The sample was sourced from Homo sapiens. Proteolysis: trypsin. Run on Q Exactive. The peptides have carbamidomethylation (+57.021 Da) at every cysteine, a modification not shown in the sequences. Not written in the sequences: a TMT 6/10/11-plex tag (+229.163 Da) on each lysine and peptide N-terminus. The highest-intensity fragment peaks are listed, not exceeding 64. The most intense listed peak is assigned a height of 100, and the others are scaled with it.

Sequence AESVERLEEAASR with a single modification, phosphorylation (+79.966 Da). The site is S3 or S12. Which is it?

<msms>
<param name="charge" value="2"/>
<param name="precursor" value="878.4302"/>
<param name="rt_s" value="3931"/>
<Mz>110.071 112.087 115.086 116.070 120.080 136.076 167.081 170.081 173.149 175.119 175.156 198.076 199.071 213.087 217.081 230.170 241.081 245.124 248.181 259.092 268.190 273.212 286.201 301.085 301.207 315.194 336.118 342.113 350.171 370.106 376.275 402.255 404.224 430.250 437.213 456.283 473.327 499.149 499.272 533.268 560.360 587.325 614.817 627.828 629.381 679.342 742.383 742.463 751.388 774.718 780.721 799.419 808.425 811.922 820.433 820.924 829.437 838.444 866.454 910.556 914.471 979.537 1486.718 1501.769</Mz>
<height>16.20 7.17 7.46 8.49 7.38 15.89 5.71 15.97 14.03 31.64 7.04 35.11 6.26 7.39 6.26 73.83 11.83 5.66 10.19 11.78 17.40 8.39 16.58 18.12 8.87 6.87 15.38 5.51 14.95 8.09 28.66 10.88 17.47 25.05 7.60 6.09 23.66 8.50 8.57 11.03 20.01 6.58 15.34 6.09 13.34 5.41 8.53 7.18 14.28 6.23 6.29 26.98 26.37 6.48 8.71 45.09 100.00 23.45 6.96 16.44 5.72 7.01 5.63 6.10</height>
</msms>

Position of the modification: S3. Written out: AES[+79.9663]VERLEEAASR. The ions y4 at 404.224 and y5 at 533.268 fit S3 and not S12.

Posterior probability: 99%
Peak identities:
* 112.087 = imm. R-NH3
* 175.119 = y1
* 230.170 = whole tag
* 245.124 = y2-NH3
* 273.212 = a1
* 301.207 = b1
* 402.255 = a2
* 404.224 = y4
* 430.250 = b2
* 499.272 = b3-H3PO4
* 533.268 = y5
* 614.817 = y11-H3PO4 2+
* 627.828 = b9-H3PO4 2+
* 679.342 = y12-H3PO4 2+
* 742.383 = b12-H3PO4 2+
* 829.437 = p-H3PO4 2+
* 914.471 = y8-NH3